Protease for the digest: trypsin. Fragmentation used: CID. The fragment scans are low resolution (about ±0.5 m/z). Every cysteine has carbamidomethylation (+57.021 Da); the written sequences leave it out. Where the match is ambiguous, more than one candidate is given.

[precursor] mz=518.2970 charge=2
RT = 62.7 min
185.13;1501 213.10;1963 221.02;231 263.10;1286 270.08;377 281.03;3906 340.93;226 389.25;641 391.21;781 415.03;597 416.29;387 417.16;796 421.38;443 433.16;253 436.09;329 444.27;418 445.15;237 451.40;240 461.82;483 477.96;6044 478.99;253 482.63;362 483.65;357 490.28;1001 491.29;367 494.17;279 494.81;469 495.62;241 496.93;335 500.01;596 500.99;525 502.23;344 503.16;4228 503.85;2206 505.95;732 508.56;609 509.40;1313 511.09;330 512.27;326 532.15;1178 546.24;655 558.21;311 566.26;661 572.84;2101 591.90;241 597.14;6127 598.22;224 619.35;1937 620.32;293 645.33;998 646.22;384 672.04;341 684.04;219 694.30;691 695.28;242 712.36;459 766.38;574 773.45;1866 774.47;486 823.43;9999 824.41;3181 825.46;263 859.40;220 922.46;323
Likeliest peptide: IVGFEVKPF
Certainty: near certain
Mass error: -0.6 ppm; Share of listed intensity explained: 44%; Backbone bonds with an ion: 7 of 8; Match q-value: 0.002; Measured neutral mass: 1034.579 Da; Peptide ends: one end was not made by the enzyme; Order taken from the database: P8-F9
Assigned peaks: y7 at 823.43 | y7 M+1 at 824.41 | b2 at 213.10 | y5 at 619.35 | b7 at 773.45 | a2 at 185.13 | p-H2O(2+) at 509.40 | y2 at 263.10 | y4 at 490.28 | b6 at 645.33 | b4 at 417.16 | y3 at 391.21 | b5 at 546.24 | a4 at 389.25 | y6 at 766.38 | b7 M+1 at 774.47 | b6 M+1 at 646.22 | b3 at 270.08 | y4 M+1 at 491.29 | y8 at 922.46 | y5 M+1 at 620.32